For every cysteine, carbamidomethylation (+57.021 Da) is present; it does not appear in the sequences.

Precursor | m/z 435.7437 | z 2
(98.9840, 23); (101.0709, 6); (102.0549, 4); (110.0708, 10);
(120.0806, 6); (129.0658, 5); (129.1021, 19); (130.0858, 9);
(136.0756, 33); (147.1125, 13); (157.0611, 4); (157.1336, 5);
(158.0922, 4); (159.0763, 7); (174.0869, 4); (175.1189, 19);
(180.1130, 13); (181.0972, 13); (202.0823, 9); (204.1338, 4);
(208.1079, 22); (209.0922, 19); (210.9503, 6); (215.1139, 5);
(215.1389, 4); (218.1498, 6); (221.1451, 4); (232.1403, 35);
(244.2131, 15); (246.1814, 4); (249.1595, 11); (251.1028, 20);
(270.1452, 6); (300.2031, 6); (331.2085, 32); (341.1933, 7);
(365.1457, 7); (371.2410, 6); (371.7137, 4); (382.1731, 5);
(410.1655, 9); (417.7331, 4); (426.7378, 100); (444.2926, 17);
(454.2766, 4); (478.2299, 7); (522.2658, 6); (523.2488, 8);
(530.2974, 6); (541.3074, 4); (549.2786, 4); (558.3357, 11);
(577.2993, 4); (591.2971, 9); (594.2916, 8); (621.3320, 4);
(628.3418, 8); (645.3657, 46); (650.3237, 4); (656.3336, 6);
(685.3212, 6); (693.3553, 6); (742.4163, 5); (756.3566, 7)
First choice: QPSNIVGR (99%)
Mods: none | Chemical formula: C36H63N13O12 | Theoretical neutral mass: 869.4719 Da | Mass error: +1.1 ppm | Intensity explained: 52% | Backbone bonds with an ion: 7 of 7 | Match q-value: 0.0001 | Species: Entamoeba histolytica | Residues the ladder does not order: none
Interpreted peaks: 175.1189 (y_1), 232.1403 (y_2), 331.2085 (y_3), 444.2926 (y_4), 558.3357 (y_5), 645.3657 (y_6), 742.4163 (y_7), 371.7137 (y_7 2+), 158.0922 (y_1-NH3), 215.1139 (y_2-NH3), 541.3074 (y_5-NH3), 628.3418 (y_6-NH3), 208.1079 (b_2-H2O), 209.0922 (b_2-NH3), 410.1655 (b_4-NH3), 522.2658 (b_5-H2O), 523.2488 (b_5-NH3), 621.3320 (b_6-H2O), 101.0709 (a_1), 426.7378 (p-H2O 2+), 174.0869 (internal SN-CO), 202.0823 (internal SN)

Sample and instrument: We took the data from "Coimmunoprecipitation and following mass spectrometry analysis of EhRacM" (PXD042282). Species of origin: Entamoeba histolytica HM-1:IMSS. The sample: strain: HM-1:IMSS; material: trophozoites; genotype: HA-EhRacM overexpression; treatment: DSP crosslinking; medium: BIS medium; extract: anti-HA co-immunoprecipitation eluate. Enzymatic digestion was performed using trypsin. These spectra were measured on Orbitrap Fusion Lumos.